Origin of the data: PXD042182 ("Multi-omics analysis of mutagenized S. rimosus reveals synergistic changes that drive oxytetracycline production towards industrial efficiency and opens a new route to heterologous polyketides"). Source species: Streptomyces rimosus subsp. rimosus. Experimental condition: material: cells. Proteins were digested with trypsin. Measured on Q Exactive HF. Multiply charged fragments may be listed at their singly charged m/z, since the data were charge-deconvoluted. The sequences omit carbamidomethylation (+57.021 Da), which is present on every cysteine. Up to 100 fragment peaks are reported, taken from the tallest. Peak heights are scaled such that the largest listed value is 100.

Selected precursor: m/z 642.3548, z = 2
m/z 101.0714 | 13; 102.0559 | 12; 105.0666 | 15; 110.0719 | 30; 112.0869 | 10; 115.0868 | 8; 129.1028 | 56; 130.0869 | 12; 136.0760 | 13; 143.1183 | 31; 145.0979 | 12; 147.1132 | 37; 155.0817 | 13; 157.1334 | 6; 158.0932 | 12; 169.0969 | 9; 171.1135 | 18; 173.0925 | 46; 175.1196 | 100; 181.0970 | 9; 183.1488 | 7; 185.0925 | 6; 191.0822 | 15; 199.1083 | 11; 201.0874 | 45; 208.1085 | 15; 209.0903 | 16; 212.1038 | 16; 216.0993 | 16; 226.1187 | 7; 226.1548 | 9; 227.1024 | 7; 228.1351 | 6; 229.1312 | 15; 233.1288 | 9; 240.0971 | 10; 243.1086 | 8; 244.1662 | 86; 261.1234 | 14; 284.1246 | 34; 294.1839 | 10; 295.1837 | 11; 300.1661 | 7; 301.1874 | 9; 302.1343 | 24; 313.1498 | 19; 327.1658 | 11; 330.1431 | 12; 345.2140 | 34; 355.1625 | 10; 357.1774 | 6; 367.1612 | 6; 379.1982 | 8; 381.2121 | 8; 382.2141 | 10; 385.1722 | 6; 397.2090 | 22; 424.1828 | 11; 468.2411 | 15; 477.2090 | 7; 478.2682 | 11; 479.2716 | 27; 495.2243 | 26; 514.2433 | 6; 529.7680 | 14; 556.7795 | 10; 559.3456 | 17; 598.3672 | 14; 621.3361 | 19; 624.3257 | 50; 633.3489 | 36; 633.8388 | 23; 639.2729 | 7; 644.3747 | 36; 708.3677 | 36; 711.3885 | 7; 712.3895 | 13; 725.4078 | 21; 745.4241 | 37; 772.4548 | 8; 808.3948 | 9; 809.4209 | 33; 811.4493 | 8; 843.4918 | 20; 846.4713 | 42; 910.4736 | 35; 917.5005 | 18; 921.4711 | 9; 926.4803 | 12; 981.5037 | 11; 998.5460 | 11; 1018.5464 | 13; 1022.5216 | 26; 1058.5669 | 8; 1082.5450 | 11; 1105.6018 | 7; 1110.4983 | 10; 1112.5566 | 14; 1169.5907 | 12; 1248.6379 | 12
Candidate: QPSQANVTITPK
Match confidence: 0.90
Modified residues: none | Molecular formula: C55H94N16O19 | Theoretical neutral mass: 1282.6881 Da | Taxon: Streptomyces rimosus | Observed mass: 1282.695 Da | Residues whose order the peaks leave open: Q1-P2, N6-V7, T8-I9
Assigned peaks: 101.0714 -> a1, 129.1028 -> y1-H2O, 130.0869 -> y1-NH3, 147.1132 -> y1, 208.1085 -> b2-H2O, 209.0903 -> b2-NH3, 226.1187 -> b2, 226.1548 -> y2-H2O, 244.1662 -> y2, 313.1498 -> b3, 345.2140 -> y3, 424.1828 -> b4-NH3, 495.2243 -> b5-NH3, 559.3456 -> y5, 633.3489 -> precursor-H2O++, 633.8388 -> precursor-NH3++, 772.4548 -> y7, 808.3948 -> b8-H2O, 843.4918 -> y8, 921.4711 -> b9-H2O, 1022.5216 -> b10-H2O